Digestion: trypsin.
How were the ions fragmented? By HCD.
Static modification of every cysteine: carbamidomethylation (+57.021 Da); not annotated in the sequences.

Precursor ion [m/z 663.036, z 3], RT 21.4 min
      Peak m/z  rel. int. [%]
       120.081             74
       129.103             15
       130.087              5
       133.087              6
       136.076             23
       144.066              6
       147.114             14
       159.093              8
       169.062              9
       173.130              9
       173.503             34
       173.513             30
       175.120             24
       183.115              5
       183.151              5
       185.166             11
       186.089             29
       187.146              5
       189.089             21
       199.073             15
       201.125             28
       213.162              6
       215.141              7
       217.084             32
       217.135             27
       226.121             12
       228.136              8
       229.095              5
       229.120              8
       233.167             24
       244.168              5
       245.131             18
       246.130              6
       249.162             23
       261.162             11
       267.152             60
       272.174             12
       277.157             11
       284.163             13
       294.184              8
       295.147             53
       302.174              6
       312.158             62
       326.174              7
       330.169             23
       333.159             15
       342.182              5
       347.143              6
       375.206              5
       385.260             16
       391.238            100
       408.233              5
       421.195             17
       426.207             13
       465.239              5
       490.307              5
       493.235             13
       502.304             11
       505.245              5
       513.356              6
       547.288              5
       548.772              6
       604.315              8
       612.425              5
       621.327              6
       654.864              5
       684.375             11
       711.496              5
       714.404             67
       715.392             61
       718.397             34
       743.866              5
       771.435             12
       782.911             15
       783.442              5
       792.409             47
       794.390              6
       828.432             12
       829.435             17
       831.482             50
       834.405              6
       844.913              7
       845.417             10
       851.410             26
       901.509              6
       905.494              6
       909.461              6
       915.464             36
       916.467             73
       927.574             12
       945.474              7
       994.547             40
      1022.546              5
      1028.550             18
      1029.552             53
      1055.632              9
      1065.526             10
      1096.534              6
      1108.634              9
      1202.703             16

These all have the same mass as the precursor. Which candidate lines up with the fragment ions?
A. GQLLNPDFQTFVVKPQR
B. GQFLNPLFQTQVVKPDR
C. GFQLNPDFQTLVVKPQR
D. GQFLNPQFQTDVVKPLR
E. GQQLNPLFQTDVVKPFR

D - GQFLNPQFQTDVVKPLR. Matched fragment ions of the b and y series: 3 for A, 6 for B, 4 for C, 12 for D and 3 for E.

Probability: 99%
Fragment matches: 175.12: y1; 385.26: y3; 513.36: y4; 612.43: y5; 711.50: y6; 927.57: y8; 1055.63: y9; 1202.70: y10; 771.44: y13^2; 901.51: y15^2; 186.09: b2; 333.16: b3; 169.06: b2-NH3; 120.08: imm F